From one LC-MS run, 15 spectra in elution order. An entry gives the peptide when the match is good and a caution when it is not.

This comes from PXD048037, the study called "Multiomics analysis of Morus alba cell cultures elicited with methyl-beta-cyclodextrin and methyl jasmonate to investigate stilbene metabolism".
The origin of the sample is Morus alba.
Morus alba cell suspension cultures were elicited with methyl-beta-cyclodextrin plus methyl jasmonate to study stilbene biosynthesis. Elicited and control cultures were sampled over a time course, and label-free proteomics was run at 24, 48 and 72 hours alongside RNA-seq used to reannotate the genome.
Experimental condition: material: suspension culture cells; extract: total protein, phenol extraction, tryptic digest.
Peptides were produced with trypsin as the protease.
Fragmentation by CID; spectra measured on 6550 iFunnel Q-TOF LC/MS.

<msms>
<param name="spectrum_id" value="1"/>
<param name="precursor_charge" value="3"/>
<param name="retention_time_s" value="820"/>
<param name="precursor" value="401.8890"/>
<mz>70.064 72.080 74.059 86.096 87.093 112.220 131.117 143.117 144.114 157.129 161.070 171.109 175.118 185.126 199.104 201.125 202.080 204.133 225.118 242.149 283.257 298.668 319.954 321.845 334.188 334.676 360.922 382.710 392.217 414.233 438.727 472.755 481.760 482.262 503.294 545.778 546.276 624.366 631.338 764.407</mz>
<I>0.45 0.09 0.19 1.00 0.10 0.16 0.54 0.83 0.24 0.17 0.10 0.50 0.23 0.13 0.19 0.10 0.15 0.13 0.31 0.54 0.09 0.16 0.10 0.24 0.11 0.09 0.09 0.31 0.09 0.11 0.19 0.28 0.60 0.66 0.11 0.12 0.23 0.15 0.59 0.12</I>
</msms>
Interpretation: LQPTPHQQVR (0.90)
PTMs: none
Elemental formula: C52H86N18O15
Theoretical neutral mass: 1202.6520 Da
Explained intensity: 43%
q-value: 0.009
Source protein: Endosulphine (L484_015675, W9SPI8)
Neutral mass: 1202.645 Da
Stretches of unproven order: L1-Q2, P3-T4, H6-V9
Fragment annotation:
m/z 70.064: immonium P
m/z 72.080: immonium V
m/z 74.059: immonium T
m/z 86.096: immonium L/I
m/z 175.118: y(1)
m/z 242.149: b(2)
m/z 334.188: y(5)++
m/z 382.710: y(6)++
m/z 472.755: y(8)-H2O++
m/z 481.760: y(8)++
m/z 482.262: y(8)++ isotope
m/z 764.407: y(6)

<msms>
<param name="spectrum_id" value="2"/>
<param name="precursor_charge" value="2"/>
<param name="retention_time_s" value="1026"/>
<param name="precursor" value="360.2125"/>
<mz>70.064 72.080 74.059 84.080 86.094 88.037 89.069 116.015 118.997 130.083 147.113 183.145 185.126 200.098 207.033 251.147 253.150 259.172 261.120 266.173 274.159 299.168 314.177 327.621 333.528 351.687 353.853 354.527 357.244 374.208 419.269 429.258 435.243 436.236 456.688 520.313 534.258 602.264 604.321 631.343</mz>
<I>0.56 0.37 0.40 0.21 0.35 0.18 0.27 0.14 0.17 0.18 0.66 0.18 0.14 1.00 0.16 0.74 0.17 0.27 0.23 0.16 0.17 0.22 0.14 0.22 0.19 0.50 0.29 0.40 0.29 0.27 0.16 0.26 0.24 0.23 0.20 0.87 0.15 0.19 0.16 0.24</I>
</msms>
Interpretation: no reliable match
Neutral mass: 718.410 Da

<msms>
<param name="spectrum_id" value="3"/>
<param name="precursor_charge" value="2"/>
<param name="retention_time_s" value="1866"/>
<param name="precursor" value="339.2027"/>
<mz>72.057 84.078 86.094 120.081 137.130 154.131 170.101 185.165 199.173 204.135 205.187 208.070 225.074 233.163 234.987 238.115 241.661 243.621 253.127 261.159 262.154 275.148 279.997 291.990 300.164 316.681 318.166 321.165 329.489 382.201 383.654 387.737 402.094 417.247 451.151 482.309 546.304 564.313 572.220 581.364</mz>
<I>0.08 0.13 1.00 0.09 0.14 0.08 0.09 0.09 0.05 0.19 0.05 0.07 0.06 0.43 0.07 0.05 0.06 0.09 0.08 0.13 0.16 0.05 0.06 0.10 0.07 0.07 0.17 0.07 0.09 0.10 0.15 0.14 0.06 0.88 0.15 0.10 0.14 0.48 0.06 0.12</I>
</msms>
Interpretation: no peptide assigned
Neutral mass: 676.391 Da

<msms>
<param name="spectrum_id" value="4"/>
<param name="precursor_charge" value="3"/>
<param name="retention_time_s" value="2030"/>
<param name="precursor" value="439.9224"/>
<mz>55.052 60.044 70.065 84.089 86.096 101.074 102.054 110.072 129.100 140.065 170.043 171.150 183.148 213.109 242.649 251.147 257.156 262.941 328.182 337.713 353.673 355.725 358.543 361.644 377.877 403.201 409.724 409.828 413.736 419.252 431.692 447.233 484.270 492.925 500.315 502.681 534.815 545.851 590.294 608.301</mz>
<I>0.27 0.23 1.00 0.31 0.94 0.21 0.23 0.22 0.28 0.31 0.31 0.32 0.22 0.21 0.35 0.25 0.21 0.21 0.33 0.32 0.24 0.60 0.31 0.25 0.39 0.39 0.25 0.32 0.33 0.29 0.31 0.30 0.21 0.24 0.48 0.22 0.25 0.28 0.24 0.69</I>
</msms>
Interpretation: LHEIDPLQKPK (0.70)
Neutral mass: 1316.745 Da
Fragment annotation:
m/z 70.065: immonium P
m/z 86.096: immonium L/I
m/z 102.054: immonium E
m/z 110.072: immonium H
m/z 129.100: y(1)-H2O
m/z 251.147: b(2)
m/z 355.725: y(6)++
m/z 409.724: b(7)++
m/z 500.315: y(4)
m/z 590.294: b(5)-H2O
m/z 608.301: b(5)

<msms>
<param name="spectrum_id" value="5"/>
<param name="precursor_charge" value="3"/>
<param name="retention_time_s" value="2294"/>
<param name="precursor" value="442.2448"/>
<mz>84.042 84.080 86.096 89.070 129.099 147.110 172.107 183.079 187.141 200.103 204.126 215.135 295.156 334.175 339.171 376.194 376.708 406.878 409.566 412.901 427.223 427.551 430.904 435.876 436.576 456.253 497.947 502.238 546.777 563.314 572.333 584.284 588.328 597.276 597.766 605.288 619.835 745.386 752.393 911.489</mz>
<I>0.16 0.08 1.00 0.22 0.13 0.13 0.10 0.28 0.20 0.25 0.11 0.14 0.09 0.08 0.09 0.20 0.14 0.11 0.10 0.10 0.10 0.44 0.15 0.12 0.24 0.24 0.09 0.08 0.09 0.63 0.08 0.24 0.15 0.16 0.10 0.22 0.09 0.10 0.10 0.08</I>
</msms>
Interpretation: AQTLGELHSLQK (0.90)
PTMs: none
Elemental formula: C57H97N17O19
Theoretical neutral mass: 1323.7147 Da
Explained intensity: 42%
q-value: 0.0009
Source protein: phosphoenolpyruvate carboxykinase (ATP) (L484_025529, W9RZL3)
Neutral mass: 1323.713 Da
Stretches of unproven order: A1-Q2, T3-L4, G5-Q11
Fragment annotation:
m/z 84.080: immonium K-NH3
m/z 86.096: immonium L/I
m/z 147.110: y(1)
m/z 172.107: a(2)
m/z 183.079: b(2)-NH3
m/z 200.103: b(2)
m/z 436.576: parent-NH3+++
m/z 456.253: y(8)++
m/z 563.314: y(10)++
m/z 911.489: y(8)

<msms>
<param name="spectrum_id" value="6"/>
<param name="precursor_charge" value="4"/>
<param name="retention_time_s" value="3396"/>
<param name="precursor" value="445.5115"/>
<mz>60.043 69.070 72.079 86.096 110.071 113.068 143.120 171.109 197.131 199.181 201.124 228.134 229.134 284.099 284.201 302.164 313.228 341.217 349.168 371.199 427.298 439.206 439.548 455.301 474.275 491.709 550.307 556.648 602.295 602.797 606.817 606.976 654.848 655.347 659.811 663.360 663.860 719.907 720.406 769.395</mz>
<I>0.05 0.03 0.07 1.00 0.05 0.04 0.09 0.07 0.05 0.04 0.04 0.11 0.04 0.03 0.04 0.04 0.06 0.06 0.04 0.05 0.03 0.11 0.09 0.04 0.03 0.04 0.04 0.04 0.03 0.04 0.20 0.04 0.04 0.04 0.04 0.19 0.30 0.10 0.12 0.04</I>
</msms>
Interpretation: LGGLLISRPVDSSLSHK (0.90)
PTMs: none
Elemental formula: C78H135N23O24
Theoretical neutral mass: 1778.0050 Da
Explained intensity: 71%
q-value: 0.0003
Source protein: Glycine-rich protein (L484_021067, W9R1K2)
Neutral mass: 1778.017 Da
Stretches of unproven order: L1-G2, S7-L14, S15-K17
Fragment annotation:
m/z 60.043: immonium S
m/z 72.079: immonium V
m/z 86.096: immonium L/I
m/z 110.071: immonium H
m/z 143.120: a(2)
m/z 171.109: b(2)
m/z 201.124: int. IS
m/z 228.134: b(3)
m/z 341.217: b(4)
m/z 371.199: y(3)
m/z 606.817: y(11)++
m/z 654.848: y(12)-NH3++
m/z 655.347: y(12)-NH3++ isotope
m/z 663.360: y(12)++
m/z 663.860: y(12)++ isotope
m/z 719.907: y(13)++
m/z 720.406: y(13)++ isotope

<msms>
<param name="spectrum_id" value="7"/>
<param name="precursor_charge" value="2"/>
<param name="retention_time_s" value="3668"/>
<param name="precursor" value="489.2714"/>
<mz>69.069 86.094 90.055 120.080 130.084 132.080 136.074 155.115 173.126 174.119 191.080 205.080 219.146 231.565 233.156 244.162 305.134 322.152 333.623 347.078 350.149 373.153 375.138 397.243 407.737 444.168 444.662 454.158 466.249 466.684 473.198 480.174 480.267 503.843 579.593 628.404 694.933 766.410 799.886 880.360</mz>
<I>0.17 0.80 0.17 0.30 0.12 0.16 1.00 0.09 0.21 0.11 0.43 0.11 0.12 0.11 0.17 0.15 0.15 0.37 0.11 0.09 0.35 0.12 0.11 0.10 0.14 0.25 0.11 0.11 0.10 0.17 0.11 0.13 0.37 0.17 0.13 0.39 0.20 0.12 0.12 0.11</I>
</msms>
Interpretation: YWTLVAPK (0.70)
Neutral mass: 976.528 Da
Fragment annotation:
m/z 86.094: immonium L/I
m/z 130.084: y(1)-NH3
m/z 136.074: immonium Y
m/z 244.162: y(2)
m/z 322.152: a(2)
m/z 350.149: b(2)
m/z 397.243: y(4)-NH3
m/z 407.737: y(7)++
m/z 480.267: parent-H2O++
m/z 628.404: y(6)

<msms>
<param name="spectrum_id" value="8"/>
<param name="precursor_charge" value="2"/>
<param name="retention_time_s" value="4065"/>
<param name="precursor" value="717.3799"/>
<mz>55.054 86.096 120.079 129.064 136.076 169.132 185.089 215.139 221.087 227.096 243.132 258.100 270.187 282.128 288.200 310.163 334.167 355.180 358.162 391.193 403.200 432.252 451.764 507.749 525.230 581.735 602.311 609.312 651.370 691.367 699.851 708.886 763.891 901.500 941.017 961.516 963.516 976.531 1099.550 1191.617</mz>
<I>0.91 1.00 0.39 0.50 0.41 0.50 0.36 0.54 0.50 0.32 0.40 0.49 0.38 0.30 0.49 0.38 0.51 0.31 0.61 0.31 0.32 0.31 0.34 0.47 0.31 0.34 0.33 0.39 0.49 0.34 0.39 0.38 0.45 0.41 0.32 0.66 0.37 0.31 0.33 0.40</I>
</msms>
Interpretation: LEDLDTTNMILR (0.85)
PTMs: none
Elemental formula: C60H104N16O22S
Theoretical neutral mass: 1432.7232 Da
Explained intensity: 20%
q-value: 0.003
Source protein: ATP-dependent Clp protease proteolytic subunit (L484_024001, W9R0I5)
Neutral mass: 1432.745 Da
Stretches of unproven order: L1-E2, L4-I10, L11-R12
Fragment annotation:
m/z 86.096: immonium L/I
m/z 215.139: a(2)
m/z 243.132: b(2)
m/z 288.200: y(2)
m/z 358.162: b(3)
m/z 1191.617: y(10)

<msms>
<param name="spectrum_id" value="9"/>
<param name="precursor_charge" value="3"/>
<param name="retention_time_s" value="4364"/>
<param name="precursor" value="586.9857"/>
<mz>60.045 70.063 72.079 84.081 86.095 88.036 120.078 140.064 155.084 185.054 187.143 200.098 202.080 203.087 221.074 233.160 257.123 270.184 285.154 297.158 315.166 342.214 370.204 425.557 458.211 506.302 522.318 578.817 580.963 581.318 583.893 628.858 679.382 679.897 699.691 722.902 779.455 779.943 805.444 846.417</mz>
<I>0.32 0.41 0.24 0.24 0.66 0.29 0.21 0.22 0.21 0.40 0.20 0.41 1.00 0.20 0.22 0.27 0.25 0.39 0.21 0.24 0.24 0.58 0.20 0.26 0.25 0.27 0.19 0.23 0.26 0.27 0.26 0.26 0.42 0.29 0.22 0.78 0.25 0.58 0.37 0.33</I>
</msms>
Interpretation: SNLSTGNLIHASYLLR (0.90)
PTMs: none
Elemental formula: C77H127N23O24
Theoretical neutral mass: 1757.9424 Da
Explained intensity: 39%
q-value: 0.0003
Source protein: 4-hydroxyphenylpyruvate dioxygenase (L484_020945, W9QP32)
Neutral mass: 1757.935 Da
Stretches of unproven order: S1-N2, G6-R16
Fragment annotation:
m/z 60.045: a(1)
m/z 86.095: immonium L/I
m/z 185.054: b(2)-NH3
m/z 202.080: b(2)
m/z 285.154: int. GNL
m/z 297.158: b(3)-H2O
m/z 315.166: b(3)
m/z 581.318: parent-NH3+++
m/z 628.858: y(11)++
m/z 679.382: y(12)++
m/z 722.902: y(13)++
m/z 779.455: y(14)++

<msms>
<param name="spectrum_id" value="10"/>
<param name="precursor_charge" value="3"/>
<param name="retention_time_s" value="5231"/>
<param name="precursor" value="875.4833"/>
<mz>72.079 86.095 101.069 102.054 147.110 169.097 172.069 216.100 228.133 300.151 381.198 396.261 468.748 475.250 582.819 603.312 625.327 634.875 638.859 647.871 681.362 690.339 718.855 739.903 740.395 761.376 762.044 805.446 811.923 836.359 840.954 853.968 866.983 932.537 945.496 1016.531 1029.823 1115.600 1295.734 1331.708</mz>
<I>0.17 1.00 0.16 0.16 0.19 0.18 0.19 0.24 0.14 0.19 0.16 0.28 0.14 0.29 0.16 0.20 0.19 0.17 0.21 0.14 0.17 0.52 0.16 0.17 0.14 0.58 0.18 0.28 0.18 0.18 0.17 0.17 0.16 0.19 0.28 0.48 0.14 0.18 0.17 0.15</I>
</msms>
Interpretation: KPAVNLGGETLTISQVAAIASQDGGVK (0.90)
PTMs: none
Elemental formula: C113H194N32O39
Theoretical neutral mass: 2623.4181 Da
Explained intensity: 60%
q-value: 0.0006
Source protein: Phenylalanine ammonia-lyase (PAL, D7RHB8)
Neutral mass: 2623.428 Da
Stretches of unproven order: K1-V4, N5-I13, S14-Q15, A18-I19, D23-K27
Fragment annotation:
m/z 72.079: immonium V
m/z 86.095: immonium L/I
m/z 101.069: immonium Q
m/z 102.054: immonium E
m/z 169.097: int. PA
m/z 228.133: int. NL
m/z 396.261: b(4)
m/z 475.250: y(5)
m/z 582.819: b(12)-NH3++
m/z 603.312: y(6)
m/z 638.859: b(13)-H2O++
m/z 647.871: b(13)++
m/z 690.339: y(7)
m/z 761.376: y(8)
m/z 866.983: b(18)-H2O++
m/z 932.537: b(19)++
m/z 945.496: y(10)
m/z 1016.531: y(11)
m/z 1115.600: y(12)

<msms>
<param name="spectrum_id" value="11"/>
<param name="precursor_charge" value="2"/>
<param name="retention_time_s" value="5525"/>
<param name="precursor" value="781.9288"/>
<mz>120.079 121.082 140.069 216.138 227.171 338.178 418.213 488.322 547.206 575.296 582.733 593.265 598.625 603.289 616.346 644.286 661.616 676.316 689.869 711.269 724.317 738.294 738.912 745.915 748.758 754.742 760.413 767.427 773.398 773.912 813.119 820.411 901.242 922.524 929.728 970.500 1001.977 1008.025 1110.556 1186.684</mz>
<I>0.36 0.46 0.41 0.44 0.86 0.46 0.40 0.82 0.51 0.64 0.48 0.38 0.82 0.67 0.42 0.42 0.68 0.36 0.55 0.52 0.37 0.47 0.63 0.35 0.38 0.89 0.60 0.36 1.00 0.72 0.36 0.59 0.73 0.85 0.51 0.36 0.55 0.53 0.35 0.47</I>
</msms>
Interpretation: unidentified
Neutral mass: 1561.843 Da

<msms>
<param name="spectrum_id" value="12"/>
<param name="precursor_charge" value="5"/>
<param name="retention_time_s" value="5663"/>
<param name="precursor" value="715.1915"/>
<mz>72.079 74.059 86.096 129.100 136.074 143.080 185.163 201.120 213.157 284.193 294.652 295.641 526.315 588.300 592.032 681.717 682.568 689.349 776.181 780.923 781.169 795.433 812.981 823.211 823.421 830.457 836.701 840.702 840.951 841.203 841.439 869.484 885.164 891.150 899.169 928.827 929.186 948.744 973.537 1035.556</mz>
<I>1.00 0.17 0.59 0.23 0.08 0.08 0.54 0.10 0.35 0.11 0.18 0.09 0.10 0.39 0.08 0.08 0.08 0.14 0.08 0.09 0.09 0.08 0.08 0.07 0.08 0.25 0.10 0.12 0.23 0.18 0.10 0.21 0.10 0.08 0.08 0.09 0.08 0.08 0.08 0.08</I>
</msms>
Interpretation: unknown
Neutral mass: 3570.921 Da

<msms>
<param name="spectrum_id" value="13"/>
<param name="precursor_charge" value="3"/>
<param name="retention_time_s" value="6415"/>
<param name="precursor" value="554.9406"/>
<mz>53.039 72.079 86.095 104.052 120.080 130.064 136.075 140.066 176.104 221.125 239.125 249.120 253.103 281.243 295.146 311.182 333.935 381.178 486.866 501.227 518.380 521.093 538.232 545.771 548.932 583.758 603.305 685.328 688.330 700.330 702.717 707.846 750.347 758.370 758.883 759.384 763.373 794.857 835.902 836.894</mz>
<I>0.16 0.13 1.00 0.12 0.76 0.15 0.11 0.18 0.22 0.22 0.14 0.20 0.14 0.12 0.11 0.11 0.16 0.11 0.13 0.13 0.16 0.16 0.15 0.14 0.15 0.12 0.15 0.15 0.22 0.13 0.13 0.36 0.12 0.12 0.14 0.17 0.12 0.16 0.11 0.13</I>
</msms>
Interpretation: unassigned
Neutral mass: 1661.800 Da

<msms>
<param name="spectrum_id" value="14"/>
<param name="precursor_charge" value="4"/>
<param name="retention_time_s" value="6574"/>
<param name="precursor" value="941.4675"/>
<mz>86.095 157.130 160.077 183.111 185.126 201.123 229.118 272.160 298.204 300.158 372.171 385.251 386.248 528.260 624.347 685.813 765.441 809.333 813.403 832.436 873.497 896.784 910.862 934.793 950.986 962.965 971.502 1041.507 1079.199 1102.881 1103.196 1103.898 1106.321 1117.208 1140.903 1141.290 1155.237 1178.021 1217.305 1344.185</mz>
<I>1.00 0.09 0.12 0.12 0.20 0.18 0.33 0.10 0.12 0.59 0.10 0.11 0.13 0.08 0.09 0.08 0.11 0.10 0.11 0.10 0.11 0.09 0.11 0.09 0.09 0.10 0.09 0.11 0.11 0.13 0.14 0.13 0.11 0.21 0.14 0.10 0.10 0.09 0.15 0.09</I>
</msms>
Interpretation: unidentified
Neutral mass: 3761.841 Da

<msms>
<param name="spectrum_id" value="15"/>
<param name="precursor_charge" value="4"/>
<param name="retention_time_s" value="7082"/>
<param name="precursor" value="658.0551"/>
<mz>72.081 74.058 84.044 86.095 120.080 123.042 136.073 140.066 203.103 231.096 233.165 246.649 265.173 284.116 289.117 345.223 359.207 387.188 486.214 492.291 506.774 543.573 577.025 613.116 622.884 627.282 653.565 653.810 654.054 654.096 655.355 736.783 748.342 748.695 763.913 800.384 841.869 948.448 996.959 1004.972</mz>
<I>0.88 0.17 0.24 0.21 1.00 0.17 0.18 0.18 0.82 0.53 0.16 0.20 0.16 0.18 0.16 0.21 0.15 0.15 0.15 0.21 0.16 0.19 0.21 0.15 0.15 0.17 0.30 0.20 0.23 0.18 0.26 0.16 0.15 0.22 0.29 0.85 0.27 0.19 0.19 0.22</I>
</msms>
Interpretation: not identified
Neutral mass: 2628.191 Da